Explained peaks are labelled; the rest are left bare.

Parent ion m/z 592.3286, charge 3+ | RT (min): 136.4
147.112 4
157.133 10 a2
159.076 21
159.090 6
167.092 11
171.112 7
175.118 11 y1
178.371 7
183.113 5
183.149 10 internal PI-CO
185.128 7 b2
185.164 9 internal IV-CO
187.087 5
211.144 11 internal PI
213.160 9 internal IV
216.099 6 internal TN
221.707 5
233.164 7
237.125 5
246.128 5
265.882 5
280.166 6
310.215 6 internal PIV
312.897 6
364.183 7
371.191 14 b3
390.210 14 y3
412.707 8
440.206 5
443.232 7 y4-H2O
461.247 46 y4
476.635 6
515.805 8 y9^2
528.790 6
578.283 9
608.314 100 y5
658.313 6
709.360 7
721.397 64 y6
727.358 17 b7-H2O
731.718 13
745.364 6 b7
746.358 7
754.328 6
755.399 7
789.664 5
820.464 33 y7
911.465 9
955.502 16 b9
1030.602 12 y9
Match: ALE(+57.02)SSLSPIVIFATNR (about even) / (+57.02)-ALESSLSPIVIFATNR (less likely)
Same sequence; the site is what is uncertain.
Observed mass: 1773.964 Da

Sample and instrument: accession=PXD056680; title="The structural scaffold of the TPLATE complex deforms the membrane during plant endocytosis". Sample: Arabidopsis thaliana. enzyme=trypsin.